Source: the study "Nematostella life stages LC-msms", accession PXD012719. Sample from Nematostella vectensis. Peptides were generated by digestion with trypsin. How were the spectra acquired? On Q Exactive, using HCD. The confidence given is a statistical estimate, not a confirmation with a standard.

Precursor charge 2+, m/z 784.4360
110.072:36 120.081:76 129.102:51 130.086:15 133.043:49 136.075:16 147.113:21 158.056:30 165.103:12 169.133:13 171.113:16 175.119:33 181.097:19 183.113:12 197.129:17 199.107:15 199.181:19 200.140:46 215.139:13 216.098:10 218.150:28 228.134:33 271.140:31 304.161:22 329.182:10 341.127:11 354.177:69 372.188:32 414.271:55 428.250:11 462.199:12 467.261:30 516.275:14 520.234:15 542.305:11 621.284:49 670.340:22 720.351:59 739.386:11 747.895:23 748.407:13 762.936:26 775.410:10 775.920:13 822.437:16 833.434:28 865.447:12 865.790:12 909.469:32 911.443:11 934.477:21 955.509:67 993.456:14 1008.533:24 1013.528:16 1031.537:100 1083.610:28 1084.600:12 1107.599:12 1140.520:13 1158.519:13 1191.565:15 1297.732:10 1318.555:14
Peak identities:
| m/z | ion |
|---|---|
| 129.102 | y1-H2O |
| 130.086 | y1-NH3 |
| 147.113 | y1 |
| 158.056 | b1 |
| 200.140 | y2-H2O |
| 218.150 | y2 |
| 271.140 | b2 |
| 354.177 | b3-H2O |
| 372.188 | b3 |
| 414.271 | y4 |
| 467.261 | b4-H2O |
| 542.305 | y10 2+ |
| 775.920 | parent-NH3 2+ |
| 955.509 | y9 |
| 1083.610 | y10 |
| 1297.732 | y12 |
Ranking:
#1 (carb)-NITIKPDESLPVAK (90%)
Cleavages seen: 8 of 13 | Protein: Asparagine--tRNA ligase, cytoplasmic (NEMVEDRAFT_v1g184858, A7S2H8) | Protein positions: 118-131 | Species: Nematostella vectensis | Observed mass: 1566.857 Da